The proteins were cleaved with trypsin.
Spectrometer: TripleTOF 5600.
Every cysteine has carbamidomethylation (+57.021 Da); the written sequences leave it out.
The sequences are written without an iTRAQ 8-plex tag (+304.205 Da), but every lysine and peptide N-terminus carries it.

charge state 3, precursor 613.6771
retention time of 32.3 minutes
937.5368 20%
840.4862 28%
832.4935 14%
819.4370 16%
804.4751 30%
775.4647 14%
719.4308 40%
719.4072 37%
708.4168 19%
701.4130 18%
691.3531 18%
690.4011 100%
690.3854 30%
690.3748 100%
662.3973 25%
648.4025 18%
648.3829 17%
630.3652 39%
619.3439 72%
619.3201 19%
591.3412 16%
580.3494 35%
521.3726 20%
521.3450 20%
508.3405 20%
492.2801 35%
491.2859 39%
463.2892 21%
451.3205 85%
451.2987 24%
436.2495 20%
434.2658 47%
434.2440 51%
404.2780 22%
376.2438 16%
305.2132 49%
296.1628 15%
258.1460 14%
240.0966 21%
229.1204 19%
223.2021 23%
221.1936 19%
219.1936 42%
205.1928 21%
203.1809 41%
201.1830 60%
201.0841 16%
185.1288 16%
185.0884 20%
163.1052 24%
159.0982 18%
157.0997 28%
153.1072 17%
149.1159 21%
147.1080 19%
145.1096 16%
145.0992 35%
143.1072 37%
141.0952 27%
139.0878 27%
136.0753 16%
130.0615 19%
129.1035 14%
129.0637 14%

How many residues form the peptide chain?
10 residues.

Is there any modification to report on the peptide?
None to report.

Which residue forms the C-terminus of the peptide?
K, that is, lysine.

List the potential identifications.
1. WQALAEQQEK (confidence 0.98)

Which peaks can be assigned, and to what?
| m/z | ion |
|---|---|
| 451.3205 | y1 +K |
| 580.3494 | y2 +E |
| 708.4168 | y3 +Q |
| 491.2859 | b1 +W |
| 619.3439 | b2 +Q |
| 690.3854 | b3 +A |
| 690.4011 | y3-H2O |
| 819.4370 | y4-NH3 |
| 463.2892 | a1 |
| 591.3412 | a2 |
| 662.3973 | a3 |
| 305.2132 | tag ion |